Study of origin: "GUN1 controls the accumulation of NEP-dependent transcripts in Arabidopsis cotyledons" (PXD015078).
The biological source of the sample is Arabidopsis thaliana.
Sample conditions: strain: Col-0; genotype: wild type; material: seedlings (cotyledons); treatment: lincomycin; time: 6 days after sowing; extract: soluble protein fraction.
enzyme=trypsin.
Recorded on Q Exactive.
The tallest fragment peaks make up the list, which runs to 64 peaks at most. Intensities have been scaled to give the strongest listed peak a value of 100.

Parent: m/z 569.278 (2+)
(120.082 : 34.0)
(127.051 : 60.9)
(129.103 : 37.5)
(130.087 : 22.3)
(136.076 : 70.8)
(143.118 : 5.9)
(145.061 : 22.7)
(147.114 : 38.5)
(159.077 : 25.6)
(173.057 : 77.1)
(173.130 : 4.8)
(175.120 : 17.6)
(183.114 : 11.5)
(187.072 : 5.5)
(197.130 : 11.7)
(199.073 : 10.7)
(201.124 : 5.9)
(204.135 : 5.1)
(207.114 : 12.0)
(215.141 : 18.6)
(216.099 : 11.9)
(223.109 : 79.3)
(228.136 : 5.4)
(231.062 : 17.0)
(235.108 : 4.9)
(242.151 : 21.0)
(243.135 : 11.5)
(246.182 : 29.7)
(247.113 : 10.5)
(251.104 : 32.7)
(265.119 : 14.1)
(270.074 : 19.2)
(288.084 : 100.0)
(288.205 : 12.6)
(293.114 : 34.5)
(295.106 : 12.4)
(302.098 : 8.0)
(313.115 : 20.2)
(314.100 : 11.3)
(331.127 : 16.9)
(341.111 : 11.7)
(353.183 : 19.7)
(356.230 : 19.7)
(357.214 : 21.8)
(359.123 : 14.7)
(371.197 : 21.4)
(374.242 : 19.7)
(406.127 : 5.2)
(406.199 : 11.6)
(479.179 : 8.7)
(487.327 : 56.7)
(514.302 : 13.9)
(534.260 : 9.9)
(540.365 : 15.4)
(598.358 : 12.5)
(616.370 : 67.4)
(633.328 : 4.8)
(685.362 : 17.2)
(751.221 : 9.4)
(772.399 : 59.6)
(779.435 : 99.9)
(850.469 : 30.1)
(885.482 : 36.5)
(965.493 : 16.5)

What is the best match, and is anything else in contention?
GDDAYELQVK
Confidence in the match: 99%

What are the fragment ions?
ion	m/z
y1-H2O+	129.103
y1-NH3+	130.087
immonium Y	136.076
a2+	145.061
y1+	147.114
int. DA-CO	159.077
b2+	173.057
int. DA	187.072
int. AY-CO	207.114
int. EL-CO	215.141
int. QV	228.136
int. DD	231.062
int. AY	235.108
int. LQ	242.151
int. EL	243.135
y2+	246.182
int. YE-CO	265.119
b3-H2O+	270.074
b3+	288.084
int. YE	293.114
int. DDA	302.098
a4+	331.127
b4-H2O+	341.111
int. ELQ-H2O	353.183
y3-H2O+	356.230
y3-NH3+	357.214
b4+	359.123
int. ELQ	371.197
y3+	374.242
int. YEL	406.199
int. DAYE	479.179
y4+	487.327
int. YELQ	534.260
y5-H2O+	598.358
y5+	616.370
y6+	779.435
y7+	850.469
y8+	965.493